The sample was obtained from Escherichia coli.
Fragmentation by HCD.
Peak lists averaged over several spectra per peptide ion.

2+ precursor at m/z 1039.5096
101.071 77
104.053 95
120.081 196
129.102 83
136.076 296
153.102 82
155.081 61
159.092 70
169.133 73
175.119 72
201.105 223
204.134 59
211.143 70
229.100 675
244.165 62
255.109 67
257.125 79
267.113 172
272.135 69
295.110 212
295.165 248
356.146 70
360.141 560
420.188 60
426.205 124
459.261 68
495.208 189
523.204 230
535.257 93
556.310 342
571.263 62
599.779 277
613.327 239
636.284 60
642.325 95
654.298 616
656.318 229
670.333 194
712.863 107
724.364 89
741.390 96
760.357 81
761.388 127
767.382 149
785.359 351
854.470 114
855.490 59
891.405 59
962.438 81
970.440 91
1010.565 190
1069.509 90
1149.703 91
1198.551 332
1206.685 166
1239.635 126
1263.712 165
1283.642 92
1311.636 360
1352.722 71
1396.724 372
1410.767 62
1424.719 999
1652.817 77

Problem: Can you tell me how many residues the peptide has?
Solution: 18 residues.

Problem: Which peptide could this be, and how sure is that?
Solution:
- DRPMAVN(deam)GQVEILPMMYL: 0.99

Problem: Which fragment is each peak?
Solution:
1424.72	b13
229.10	int PM
654.30	y5
360.14	int PMM
1396.72	a13
1311.64	b12
785.36	b7
1198.55	b11
136.08	imm. Y
599.78	b11(2+)
295.17	y2
523.20	int PMMY
656.32	b12(2+)
201.11	int PM-CO
295.11	int MY
670.33	b6
267.11	int MY-CO
767.38	y6
761.39	b14(2+)
426.21	y3
712.86	b13(2+)
104.05	imm. M
535.26	b10(2+)
1283.64	a12
970.44	b9
1069.51	b10
101.07	imm. Q
1652.82	b15
211.14	int LP
272.14	b2
255.11	b2-NH3
571.26	b5

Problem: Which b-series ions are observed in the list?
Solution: b2, b5, b6, b7, b9, b10, b11, b12, b13, b14 and b15.

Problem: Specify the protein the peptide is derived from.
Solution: Dihydrolipoyllysine-residue succinyltransferase component of 2-oxoglutarate dehydrogenase complex (sucB, P0AFG6), residues 353 to 370.